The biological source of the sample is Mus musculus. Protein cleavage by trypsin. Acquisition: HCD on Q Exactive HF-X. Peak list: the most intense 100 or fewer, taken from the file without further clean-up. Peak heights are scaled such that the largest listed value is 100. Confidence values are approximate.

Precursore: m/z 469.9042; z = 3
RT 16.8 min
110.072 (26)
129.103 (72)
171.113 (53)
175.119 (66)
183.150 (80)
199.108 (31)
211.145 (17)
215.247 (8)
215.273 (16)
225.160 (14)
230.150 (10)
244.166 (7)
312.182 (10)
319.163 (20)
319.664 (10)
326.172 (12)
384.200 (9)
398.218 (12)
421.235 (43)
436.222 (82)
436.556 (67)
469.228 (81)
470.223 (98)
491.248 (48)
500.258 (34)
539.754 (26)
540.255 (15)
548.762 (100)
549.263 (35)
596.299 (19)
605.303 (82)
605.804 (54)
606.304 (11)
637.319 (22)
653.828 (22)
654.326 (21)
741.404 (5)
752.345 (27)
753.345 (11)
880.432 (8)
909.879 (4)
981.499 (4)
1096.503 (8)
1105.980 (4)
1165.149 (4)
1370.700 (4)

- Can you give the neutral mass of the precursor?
  Taking the proton mass 1.00728 off the m/z and then multiplying by 3 gives 1406.691 Da.

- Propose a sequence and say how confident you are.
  {"TPIDTKDHSTHR": "99%"}

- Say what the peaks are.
  110.072 imm. H; 171.113 a2+; 175.119 y1+; 183.150 internal PI-CO; 199.108 b2+; 211.145 internal PI; 230.150 internal TK; 312.182 y2+; 319.163 y5++; 319.664 y5++ isotope; 326.172 internal PID; 436.222 y11+++; 436.556 y11+++ isotope; 491.248 y8++; 500.258 y4+; 548.762 b10++; 549.263 b10++ isotope; 596.299 y10-H2O++; 605.303 y10++; 605.804 y10++ isotope; 606.304 y10++ 2nd isotope; 637.319 y5+; 653.828 y11++; 654.326 y11++ isotope; 752.345 y6+; 753.345 y6+ isotope; 880.432 y7+; 981.499 y8+; 1096.503 y9+